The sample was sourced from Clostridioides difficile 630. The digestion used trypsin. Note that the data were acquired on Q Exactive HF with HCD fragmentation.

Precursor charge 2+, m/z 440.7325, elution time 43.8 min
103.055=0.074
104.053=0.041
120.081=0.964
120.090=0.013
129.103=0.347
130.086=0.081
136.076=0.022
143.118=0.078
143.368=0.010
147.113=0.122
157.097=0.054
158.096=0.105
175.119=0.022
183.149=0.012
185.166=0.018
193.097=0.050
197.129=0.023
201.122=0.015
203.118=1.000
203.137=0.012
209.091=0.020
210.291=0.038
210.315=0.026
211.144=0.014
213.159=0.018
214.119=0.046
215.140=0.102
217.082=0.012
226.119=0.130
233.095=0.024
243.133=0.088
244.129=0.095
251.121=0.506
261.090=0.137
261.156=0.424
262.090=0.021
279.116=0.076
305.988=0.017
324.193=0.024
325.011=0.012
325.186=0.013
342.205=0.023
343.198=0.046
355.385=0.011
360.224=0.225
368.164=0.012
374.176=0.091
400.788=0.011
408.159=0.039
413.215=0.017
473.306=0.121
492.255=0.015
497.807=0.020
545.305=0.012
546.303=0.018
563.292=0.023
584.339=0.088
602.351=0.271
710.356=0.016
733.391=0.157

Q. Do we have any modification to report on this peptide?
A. No modification to report.

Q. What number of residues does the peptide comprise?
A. 7 residues in total.

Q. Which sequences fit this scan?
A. FMEIVNK
Conf.: 0.99
Lower-ranked matches: none found

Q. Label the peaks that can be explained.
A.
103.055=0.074 unknown
104.053=0.041 imm(M)
120.081=0.964 imm(F)
120.090=0.013 unknown
129.103=0.347 y1-H2O
130.086=0.081 y1-NH3
136.076=0.022 unknown
143.118=0.078 unknown
143.368=0.010 unknown
147.113=0.122 y1
157.097=0.054 unknown
158.096=0.105 unknown
175.119=0.022 unknown
183.149=0.012 unknown
185.166=0.018 IV-CO internal
193.097=0.050 unknown
197.129=0.023 unknown
201.122=0.015 unknown
203.118=1.000 unknown
203.137=0.012 unknown
209.091=0.020 unknown
210.291=0.038 unknown
210.315=0.026 unknown
211.144=0.014 unknown
213.159=0.018 IV internal
214.119=0.046 VN internal
215.140=0.102 EI-CO internal
217.082=0.012 unknown
226.119=0.130 unknown
233.095=0.024 ME-CO internal
243.133=0.088 EI internal
244.129=0.095 y2-NH3
251.121=0.506 a2
261.090=0.137 ME internal
261.156=0.424 y2
262.090=0.021 unknown
279.116=0.076 b2
305.988=0.017 unknown
324.193=0.024 EIV-H2O internal
325.011=0.012 unknown
325.186=0.013 unknown
342.205=0.023 EIV internal
343.198=0.046 y3-NH3
355.385=0.011 unknown
360.224=0.225 y3
368.164=0.012 unknown
374.176=0.091 MEI internal
400.788=0.011 unknown
408.159=0.039 b3
413.215=0.017 unknown
473.306=0.121 y4
492.255=0.015 unknown
497.807=0.020 unknown
545.305=0.012 unknown
546.303=0.018 unknown
563.292=0.023 unknown
584.339=0.088 y5-H2O
602.351=0.271 y5
710.356=0.016 unknown
733.391=0.157 y6

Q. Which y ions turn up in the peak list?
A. y1, y2, y3, y4, y5 and y6.

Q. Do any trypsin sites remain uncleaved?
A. No missed sites.